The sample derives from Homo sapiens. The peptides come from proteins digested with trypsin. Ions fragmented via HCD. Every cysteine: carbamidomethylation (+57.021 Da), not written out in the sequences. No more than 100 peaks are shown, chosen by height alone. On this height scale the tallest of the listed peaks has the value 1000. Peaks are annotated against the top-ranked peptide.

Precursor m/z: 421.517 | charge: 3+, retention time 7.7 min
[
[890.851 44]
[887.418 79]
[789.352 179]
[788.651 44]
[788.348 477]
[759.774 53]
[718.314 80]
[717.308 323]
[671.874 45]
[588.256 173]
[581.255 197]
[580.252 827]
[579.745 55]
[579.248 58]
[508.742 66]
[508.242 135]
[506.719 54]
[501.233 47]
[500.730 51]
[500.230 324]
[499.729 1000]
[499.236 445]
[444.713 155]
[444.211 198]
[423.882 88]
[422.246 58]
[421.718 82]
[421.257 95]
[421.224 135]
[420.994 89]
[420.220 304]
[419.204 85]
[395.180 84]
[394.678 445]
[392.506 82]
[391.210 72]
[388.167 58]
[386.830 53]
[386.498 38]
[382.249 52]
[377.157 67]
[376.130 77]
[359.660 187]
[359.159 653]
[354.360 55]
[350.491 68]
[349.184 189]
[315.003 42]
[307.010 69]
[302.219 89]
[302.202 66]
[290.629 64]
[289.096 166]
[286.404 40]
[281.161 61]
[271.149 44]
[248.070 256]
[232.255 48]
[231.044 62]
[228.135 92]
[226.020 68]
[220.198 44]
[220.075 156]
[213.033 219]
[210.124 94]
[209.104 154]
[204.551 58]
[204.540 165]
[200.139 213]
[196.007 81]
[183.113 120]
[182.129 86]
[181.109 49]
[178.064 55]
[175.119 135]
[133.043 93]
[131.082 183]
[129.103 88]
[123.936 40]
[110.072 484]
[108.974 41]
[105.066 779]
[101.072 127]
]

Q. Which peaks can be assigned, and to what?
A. y1 at 175.119, y3 at 349.184, y5 at 580.252, y5^2+ at 290.629, y6 at 717.308, y6^2+ at 359.159, y7 at 788.348, y7^2+ at 394.678, y8 at 887.418, y8^2+ at 444.211, y9^2+ at 508.242, y10^2+ at 588.256, y10^3+ at 392.506, b2 at 248.070, b3 at 376.130, y9-H2O^2+ at 499.236, y9-NH3^2+ at 499.729, y10-H2O^2+ at 579.248, a2 at 220.075, internal AH-CO at 181.109, internal QV-CO at 200.139, internal AH at 209.104, internal QV at 228.135, internal CQ at 289.096, internal CQV at 388.167, immonium Q at 101.072, immonium H at 110.072, immonium C(cam) at 133.043, y6^2+ 13C at 359.660, y7^2+ 13C at 395.180, y8^2+ 13C at 444.713, y9-NH3^2+ 13C at 500.230, y9-NH3^2+ 13C2 at 500.730, y9-NH3^2+ 13C3 at 501.233, y9^2+ 13C at 508.742, y10-H2O^2+ 13C at 579.745, y5 13C at 581.255, y6 13C at 718.314, y7 13C at 789.352

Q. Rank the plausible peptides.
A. SCQVAHCASSR
Reliability: 99%